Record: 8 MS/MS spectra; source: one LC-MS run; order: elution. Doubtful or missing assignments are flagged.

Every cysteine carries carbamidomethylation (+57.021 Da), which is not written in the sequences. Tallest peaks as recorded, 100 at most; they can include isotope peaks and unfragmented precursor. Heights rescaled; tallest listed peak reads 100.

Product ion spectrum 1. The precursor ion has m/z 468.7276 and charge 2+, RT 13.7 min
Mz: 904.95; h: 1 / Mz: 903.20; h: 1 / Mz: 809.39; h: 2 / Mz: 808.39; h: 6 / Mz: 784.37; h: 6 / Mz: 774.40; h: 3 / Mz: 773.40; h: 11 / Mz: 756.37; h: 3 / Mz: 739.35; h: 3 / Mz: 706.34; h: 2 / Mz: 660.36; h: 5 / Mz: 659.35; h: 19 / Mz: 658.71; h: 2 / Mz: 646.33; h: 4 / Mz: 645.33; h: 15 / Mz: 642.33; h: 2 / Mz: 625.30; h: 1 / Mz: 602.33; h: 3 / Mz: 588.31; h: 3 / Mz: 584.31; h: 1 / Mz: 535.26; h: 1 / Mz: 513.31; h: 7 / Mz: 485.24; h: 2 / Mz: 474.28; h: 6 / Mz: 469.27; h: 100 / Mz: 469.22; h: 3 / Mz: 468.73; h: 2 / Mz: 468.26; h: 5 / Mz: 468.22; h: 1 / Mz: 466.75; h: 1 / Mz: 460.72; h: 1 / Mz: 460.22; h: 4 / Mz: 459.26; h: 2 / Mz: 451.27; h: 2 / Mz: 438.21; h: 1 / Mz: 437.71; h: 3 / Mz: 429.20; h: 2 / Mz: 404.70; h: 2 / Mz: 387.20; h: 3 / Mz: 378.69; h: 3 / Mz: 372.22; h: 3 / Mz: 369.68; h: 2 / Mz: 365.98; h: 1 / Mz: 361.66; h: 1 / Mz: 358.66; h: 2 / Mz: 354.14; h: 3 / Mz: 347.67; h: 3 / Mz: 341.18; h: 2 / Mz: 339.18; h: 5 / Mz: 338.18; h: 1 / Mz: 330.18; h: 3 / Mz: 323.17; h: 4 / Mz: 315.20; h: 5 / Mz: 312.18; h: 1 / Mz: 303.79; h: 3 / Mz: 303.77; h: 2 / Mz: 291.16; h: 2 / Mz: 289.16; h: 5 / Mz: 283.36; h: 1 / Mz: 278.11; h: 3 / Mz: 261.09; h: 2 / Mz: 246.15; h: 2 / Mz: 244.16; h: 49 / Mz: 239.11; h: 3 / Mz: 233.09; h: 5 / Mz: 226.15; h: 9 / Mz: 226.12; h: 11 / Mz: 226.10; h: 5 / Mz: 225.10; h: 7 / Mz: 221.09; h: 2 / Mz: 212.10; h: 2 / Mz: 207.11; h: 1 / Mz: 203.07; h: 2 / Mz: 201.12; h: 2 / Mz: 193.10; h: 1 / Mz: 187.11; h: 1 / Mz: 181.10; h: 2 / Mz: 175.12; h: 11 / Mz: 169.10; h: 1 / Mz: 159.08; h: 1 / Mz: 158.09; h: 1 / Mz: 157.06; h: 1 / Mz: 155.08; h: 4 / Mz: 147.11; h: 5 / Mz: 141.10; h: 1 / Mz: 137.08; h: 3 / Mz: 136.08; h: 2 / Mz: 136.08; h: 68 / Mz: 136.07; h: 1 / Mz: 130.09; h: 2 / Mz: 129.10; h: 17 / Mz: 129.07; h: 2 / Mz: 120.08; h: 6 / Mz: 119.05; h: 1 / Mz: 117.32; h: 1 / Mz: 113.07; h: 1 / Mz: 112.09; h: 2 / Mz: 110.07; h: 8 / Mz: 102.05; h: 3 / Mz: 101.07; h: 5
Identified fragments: y1 +R = 175.12; y2 +A = 246.15; y4 +NV = 459.26; y5 +E = 588.31; y6 +G = 645.33; y6++ = 323.17; y7 +Y = 808.39; y7++ = 404.70; b2 +GA = 129.07; y1-NH3 = 158.09; a2 = 101.07; imm. E = 102.05; imm. R-NH3 = 112.09; imm. Y = 136.08; imm. Y 13C = 137.08; y6 13C = 646.33; y7 13C = 809.39
First choice: GAYGENVAR, 80%; none of these, 20%

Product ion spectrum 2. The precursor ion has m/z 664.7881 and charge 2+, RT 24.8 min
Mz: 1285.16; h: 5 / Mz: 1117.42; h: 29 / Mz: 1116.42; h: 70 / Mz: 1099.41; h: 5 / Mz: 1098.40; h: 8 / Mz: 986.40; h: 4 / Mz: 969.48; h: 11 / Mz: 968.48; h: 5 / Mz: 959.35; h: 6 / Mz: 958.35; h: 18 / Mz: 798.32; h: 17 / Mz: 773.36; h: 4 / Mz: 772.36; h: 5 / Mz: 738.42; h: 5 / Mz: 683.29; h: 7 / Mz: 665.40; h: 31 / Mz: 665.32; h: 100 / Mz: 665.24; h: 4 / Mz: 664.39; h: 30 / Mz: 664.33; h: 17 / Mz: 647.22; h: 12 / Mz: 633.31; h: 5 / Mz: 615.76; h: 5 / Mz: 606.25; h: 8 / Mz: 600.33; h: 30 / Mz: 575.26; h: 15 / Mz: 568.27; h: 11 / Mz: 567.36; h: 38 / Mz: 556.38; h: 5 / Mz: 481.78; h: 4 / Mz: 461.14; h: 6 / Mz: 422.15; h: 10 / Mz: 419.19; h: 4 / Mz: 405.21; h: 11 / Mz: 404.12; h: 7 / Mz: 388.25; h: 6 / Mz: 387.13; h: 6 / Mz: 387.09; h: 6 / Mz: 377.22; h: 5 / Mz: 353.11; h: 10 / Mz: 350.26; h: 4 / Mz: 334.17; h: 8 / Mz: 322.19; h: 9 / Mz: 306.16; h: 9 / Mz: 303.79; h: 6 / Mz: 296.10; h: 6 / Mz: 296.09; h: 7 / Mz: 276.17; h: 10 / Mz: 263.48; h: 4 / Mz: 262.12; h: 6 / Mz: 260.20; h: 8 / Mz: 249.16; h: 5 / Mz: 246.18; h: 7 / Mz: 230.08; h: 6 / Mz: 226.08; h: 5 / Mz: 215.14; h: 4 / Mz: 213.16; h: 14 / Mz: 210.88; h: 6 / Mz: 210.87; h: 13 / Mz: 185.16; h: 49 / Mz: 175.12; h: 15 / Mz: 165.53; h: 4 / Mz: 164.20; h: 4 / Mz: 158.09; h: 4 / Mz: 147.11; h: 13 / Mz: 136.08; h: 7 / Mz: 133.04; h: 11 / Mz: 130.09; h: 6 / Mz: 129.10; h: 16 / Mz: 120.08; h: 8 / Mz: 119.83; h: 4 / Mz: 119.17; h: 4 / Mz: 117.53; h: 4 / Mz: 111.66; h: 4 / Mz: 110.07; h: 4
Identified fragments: nothing assigned
First choice: none found

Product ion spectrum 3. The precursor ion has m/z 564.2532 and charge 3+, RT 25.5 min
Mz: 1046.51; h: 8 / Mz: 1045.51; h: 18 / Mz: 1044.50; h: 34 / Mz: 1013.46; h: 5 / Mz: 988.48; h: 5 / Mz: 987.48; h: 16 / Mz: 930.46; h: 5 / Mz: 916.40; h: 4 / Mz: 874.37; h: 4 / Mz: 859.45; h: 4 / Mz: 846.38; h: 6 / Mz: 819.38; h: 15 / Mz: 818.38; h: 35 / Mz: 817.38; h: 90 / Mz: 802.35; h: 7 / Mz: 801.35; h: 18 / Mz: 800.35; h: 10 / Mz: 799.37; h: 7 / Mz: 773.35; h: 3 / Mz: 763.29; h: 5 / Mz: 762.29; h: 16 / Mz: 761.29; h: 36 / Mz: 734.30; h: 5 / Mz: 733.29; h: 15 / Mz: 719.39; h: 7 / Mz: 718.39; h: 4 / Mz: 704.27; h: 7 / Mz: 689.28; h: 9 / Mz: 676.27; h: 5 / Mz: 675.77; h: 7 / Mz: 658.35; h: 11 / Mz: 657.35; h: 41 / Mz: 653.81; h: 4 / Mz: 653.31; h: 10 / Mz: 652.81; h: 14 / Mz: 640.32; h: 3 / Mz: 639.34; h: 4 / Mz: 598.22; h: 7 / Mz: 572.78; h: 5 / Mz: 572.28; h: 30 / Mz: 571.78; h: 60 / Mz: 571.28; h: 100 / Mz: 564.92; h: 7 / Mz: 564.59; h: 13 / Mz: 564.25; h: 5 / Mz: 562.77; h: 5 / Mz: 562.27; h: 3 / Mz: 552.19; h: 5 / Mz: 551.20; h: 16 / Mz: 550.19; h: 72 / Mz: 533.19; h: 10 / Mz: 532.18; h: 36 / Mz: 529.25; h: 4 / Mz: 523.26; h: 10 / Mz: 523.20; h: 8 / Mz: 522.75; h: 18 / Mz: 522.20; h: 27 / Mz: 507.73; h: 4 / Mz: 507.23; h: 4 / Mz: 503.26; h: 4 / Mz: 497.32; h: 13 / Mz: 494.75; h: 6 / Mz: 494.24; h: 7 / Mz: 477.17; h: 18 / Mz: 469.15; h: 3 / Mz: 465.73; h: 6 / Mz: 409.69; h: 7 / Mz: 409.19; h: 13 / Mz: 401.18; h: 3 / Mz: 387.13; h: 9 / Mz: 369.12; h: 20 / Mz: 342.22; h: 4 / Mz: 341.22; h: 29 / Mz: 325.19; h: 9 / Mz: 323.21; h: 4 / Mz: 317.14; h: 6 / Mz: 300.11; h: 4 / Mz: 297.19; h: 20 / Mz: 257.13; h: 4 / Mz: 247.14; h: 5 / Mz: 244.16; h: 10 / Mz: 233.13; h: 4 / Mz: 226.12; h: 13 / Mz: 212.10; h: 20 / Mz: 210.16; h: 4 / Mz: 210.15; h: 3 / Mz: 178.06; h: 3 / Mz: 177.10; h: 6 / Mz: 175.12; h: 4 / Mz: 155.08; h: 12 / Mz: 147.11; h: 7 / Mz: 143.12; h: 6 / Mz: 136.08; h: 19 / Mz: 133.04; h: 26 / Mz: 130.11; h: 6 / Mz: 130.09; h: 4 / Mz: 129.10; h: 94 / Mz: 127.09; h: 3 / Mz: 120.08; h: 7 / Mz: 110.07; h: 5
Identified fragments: nothing assigned
First choice: none found

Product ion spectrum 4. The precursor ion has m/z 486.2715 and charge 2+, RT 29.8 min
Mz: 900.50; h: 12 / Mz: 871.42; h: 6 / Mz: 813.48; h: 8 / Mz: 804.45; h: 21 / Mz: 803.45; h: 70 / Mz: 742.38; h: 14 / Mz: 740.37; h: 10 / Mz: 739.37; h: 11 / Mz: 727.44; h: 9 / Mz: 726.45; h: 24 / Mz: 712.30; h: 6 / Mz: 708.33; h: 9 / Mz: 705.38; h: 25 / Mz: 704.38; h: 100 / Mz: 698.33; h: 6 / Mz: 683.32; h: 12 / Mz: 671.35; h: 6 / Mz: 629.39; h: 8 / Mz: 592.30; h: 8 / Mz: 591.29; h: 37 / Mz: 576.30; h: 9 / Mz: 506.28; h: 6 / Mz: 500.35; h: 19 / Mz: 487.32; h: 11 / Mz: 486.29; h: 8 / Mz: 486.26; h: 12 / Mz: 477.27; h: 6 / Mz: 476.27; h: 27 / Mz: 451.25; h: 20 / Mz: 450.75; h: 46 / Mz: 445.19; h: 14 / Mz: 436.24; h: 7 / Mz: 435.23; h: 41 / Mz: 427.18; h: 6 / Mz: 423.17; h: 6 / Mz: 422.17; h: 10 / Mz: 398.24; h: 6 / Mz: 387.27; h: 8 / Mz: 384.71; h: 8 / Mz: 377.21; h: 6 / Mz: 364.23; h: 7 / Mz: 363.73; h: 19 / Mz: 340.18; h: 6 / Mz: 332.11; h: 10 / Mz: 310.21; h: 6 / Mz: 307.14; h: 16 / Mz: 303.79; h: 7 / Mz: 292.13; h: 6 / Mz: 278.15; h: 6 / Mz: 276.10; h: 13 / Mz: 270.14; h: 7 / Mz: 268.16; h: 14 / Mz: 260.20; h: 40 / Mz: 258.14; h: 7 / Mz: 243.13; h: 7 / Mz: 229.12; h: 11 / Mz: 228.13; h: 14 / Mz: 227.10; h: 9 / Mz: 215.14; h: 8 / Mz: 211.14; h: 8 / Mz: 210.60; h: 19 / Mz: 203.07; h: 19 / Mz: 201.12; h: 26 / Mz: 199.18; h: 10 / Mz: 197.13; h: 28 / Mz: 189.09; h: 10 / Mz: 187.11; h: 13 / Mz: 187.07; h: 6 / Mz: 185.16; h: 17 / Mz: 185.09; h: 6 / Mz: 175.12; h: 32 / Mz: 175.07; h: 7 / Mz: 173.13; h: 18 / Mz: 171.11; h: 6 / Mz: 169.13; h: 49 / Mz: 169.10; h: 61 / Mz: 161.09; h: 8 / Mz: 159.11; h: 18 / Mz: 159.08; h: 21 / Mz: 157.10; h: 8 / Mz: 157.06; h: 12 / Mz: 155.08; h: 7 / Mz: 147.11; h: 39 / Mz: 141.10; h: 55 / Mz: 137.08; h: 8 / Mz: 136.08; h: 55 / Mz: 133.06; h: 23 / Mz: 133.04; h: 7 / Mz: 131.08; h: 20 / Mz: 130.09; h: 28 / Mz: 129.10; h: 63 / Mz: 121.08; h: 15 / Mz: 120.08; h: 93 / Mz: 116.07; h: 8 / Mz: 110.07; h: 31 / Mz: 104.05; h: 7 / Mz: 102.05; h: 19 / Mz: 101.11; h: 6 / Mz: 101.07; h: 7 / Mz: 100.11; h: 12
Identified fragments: y1 +K = 147.11; y2 +L = 260.20; y4 +SE = 476.27; y5 +D = 591.29; y6 +L = 704.38; y7 +V = 803.45; y8 +P = 900.50; y8++ = 450.75; b2 +AP = 169.10; b3 +V = 268.16; y1-H2O = 129.10; y1-NH3 = 130.09; a2 = 141.10; int(PVL) = 310.21; int(DSE) = 332.11; int(LDSE) = 445.19; imm. K = 101.11; imm. E = 102.05; y8++ 13C = 451.25; y4 13C = 477.27; y5 13C = 592.30; y6 13C = 705.38; y7 13C = 804.45
First choice: APVLDSELK, 98%
Chemical formula: C43H74N10O15
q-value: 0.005

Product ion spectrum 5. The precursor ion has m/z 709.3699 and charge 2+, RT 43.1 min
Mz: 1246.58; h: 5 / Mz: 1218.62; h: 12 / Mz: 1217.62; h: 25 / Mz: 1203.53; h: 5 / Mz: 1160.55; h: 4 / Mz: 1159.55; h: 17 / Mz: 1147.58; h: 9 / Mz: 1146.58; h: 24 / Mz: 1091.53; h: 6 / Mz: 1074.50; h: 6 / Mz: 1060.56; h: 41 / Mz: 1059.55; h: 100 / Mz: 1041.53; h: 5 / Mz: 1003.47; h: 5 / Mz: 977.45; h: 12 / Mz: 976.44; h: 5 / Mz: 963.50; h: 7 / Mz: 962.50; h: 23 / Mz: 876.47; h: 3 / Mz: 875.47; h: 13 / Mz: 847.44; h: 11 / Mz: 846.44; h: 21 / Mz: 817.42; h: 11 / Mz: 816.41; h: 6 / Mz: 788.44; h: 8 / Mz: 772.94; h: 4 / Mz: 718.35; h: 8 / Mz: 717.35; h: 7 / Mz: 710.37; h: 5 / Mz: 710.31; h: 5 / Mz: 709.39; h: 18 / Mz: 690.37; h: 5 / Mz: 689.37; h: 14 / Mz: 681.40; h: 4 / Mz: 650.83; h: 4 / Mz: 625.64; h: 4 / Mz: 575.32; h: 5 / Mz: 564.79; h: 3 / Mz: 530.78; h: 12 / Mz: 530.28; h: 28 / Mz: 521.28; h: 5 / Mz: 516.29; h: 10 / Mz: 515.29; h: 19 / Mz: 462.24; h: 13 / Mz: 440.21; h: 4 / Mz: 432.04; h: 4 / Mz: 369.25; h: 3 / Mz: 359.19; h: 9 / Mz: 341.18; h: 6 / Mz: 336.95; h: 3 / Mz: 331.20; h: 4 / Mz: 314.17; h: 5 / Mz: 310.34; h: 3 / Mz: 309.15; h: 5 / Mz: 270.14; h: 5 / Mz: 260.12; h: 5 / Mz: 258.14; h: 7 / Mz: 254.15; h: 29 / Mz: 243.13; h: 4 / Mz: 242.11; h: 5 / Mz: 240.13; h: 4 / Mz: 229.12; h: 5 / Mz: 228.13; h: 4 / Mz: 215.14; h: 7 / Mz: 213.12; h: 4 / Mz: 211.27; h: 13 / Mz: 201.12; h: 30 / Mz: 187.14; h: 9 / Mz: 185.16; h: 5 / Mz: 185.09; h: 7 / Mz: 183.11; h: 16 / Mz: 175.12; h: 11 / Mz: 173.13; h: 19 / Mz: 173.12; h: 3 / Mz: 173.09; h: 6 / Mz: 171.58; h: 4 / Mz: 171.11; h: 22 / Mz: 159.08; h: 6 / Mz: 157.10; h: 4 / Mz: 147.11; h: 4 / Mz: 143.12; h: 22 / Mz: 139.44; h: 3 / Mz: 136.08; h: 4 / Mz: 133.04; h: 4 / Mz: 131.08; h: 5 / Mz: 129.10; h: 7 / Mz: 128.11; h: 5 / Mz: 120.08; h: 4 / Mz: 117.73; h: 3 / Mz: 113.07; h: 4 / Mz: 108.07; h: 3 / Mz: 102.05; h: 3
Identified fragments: y1 +R = 175.12; y7 = 717.35; y12 = 1217.62; b2 +LS = 201.12; b4 +TG = 359.19; b5 +R = 515.29; b11++ = 530.28; b2-H2O = 183.11; b4-H2O = 341.18; b11-H2O = 1041.53; b11-H2O++ = 521.28; a2 = 173.13; a4 = 331.20; b5 13C = 516.29; b11++ 13C = 530.78; y12 13C = 1218.62
First choice: LSTGRVSGDVSPSR, 30%; none of these, 70%

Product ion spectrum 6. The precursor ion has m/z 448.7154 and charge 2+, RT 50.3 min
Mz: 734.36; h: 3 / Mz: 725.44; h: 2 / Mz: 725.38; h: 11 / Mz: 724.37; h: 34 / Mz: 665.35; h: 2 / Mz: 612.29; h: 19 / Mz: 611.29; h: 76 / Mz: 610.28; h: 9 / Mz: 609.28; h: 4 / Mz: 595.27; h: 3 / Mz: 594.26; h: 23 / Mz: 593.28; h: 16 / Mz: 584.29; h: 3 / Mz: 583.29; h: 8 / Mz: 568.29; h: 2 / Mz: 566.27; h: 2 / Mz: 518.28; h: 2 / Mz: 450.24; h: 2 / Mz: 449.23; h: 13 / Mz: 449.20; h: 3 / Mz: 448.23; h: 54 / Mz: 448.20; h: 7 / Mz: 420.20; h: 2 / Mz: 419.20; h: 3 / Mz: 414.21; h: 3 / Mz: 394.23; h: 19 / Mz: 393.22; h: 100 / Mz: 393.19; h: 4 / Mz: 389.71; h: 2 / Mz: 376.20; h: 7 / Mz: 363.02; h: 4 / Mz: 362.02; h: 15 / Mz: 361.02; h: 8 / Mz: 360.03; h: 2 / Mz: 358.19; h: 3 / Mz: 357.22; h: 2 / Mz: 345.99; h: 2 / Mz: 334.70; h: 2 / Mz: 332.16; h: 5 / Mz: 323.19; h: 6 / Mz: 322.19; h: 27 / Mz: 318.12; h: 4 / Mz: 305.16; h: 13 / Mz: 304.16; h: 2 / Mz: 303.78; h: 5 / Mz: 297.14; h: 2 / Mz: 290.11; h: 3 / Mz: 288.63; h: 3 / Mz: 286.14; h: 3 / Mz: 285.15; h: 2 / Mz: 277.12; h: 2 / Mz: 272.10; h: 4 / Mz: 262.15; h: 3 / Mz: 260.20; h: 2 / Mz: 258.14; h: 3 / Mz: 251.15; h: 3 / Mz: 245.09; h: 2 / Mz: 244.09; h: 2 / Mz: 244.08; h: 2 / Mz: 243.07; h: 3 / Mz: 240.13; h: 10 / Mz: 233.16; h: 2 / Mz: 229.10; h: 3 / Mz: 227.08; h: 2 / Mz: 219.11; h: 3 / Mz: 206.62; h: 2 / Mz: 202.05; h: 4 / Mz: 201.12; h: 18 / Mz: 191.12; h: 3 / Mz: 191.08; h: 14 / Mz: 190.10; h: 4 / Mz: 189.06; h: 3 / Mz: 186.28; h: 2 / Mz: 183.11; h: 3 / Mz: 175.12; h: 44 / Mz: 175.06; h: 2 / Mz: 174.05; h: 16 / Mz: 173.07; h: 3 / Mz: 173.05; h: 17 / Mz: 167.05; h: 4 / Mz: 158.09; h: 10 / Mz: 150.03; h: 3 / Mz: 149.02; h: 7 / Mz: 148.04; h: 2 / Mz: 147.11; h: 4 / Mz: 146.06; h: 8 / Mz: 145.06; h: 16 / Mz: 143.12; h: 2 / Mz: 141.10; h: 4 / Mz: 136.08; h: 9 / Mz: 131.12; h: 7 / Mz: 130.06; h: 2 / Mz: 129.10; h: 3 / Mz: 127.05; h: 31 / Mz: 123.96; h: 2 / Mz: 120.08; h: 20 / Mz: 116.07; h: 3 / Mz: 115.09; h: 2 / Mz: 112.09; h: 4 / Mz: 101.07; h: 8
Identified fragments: nothing assigned
First choice: unassigned

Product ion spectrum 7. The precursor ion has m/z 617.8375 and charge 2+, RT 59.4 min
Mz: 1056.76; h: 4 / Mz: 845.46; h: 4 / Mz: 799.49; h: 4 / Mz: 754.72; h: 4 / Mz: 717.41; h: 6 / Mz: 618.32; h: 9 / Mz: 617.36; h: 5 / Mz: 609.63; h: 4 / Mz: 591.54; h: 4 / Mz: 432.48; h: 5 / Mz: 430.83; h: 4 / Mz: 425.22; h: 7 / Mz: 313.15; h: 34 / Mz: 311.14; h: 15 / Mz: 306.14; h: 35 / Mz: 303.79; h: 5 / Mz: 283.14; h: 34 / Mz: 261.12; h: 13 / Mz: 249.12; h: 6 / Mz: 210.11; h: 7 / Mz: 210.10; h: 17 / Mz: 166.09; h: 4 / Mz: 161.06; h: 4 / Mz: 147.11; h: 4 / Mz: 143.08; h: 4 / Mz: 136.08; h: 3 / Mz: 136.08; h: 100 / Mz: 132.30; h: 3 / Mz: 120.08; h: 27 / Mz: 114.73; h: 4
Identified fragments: nothing assigned
First choice: no confident match

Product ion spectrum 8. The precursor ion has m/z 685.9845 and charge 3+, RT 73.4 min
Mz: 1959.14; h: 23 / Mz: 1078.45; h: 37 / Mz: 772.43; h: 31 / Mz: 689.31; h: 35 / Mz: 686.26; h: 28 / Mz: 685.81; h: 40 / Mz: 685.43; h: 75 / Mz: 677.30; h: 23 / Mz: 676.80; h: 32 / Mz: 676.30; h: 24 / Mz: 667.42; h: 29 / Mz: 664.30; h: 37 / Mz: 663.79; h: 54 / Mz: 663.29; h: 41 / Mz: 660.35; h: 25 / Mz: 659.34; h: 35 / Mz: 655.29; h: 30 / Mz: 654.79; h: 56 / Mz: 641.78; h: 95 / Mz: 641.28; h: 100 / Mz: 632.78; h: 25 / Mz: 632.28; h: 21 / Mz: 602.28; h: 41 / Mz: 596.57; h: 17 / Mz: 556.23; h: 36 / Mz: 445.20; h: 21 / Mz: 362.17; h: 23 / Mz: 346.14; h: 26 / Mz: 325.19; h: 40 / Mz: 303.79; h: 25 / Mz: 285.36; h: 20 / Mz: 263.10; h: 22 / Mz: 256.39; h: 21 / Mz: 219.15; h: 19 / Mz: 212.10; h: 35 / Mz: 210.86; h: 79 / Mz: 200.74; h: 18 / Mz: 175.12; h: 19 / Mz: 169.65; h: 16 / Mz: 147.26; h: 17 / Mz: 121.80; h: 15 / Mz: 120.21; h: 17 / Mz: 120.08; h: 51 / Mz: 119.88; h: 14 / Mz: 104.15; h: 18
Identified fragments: nothing assigned
First choice: unassigned

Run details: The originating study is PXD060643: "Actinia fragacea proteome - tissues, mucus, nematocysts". Source organism: Actinia fragacea. Enzyme: trypsin. Precursors were fragmented using HCD; instrument: Q Exactive HF.